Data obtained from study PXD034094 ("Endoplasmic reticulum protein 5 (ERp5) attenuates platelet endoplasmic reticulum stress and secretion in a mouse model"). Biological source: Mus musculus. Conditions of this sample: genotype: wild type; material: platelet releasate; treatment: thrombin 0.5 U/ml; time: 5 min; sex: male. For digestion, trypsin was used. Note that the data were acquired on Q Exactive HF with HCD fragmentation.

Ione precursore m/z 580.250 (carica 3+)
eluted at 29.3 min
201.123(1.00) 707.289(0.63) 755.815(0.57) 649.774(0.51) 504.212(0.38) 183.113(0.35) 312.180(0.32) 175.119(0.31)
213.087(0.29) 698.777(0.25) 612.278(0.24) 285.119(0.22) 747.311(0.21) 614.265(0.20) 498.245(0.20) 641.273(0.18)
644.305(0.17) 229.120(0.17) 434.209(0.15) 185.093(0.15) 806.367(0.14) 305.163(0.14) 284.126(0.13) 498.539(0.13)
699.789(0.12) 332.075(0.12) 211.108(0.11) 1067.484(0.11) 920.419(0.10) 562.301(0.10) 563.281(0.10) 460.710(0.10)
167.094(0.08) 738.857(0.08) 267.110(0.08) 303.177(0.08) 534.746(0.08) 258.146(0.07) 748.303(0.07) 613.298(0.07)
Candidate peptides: {"EVPDAC[Carbamidomethyl]FNH[Carbamidomethyl]NGEHR": "high, 90%"}
Formula: C71H103N25O25S | Matched intensity: 75% | Observed mass: 1737.728 Da | Residues whose order the peaks leave open: E1-V2, D4-A5
Ion assignments: 175.12 = y1, 312.18 = y2, 498.25 = y4, 612.28 = y5, 806.37 = y6, 920.42 = y7, 460.71 = y7^2, 1067.48 = y8, 614.27 = y9^2, 707.29 = y11^2, 755.82 = y12^2, 504.21 = y12^3, 229.12 = b2, 649.77 = b11^2, 641.27 = y10-NH3^2, 698.78 = y11-NH3^2, 747.31 = y12-NH3^2, 211.11 = b2-H2O, 201.12 = a2, 185.09 = int(PD-CO), 213.09 = int(PD), 267.11 = int(EH), 284.13 = int(PDA)